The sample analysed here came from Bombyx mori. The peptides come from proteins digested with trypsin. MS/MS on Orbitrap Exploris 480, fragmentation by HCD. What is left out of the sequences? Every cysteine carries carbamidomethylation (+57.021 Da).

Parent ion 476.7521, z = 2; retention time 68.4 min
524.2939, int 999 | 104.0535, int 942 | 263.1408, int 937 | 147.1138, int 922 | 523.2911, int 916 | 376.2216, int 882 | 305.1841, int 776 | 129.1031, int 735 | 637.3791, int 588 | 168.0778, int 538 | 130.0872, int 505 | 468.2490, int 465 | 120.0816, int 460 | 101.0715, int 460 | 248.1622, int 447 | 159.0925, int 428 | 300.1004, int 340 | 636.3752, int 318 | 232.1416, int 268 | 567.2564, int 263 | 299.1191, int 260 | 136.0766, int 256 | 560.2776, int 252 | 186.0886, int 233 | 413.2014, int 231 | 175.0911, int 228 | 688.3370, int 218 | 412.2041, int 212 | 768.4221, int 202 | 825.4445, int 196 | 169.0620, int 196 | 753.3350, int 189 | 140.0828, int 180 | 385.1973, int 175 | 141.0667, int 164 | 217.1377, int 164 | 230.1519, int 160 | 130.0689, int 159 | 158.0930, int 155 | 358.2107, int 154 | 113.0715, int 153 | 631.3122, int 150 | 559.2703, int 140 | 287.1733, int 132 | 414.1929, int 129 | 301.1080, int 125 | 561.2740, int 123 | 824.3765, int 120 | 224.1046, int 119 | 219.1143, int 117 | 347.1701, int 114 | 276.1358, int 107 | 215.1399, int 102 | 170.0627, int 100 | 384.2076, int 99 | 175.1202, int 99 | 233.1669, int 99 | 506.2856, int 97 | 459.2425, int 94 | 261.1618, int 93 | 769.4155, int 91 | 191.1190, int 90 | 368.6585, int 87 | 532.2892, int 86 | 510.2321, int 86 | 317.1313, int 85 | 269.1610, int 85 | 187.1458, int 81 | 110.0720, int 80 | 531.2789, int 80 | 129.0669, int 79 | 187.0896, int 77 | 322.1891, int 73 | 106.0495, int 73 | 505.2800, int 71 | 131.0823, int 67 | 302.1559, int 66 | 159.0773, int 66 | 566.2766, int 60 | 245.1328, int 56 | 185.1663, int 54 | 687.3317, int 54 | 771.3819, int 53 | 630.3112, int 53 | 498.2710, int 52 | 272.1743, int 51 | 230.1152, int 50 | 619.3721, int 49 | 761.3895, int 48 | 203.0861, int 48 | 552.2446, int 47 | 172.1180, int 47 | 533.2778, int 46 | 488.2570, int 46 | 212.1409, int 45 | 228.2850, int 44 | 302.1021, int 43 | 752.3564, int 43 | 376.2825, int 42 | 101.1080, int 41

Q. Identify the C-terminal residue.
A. K = lysine.

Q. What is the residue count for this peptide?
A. 9 residues in total.

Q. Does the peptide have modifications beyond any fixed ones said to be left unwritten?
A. No, none.

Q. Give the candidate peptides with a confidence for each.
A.
- QGMLFAGTK | 0.99

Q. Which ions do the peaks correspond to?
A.
a1: 101.0715
Imm-K: 101.1080
Imm-M: 104.0535
Imm-F: 120.0816
AG internal: 129.0669
y1-18: 129.1031
y1-17: 130.0872
GT-28 internal: 131.0823
GT-18 internal: 141.0667
y1: 147.1138
a2: 158.0930
GT internal: 159.0773
b2-18: 168.0778
b2-17: 169.0620
b2: 186.0886
b2 isotope: 187.0896
FA-28 internal: 191.1190
ML-28 internal: 217.1377
FA internal: 219.1143
AGT internal: 230.1152
y2-18: 230.1519
LF-28 internal: 233.1669
ML internal: 245.1328
y2: 248.1622
LF internal: 261.1618
FAG internal: 276.1358
y3-18: 287.1733
b3-18: 299.1191
b3-17: 300.1004
GML internal: 302.1559
y3: 305.1841
b3: 317.1313
y4-18: 358.2107
y4: 376.2216
b4-18: 412.2041
y5-18: 505.2800
y5: 523.2911
b5-18: 559.2703
b6-18: 630.3112
y6: 636.3752
b7-18: 687.3317

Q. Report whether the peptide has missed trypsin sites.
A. It has none.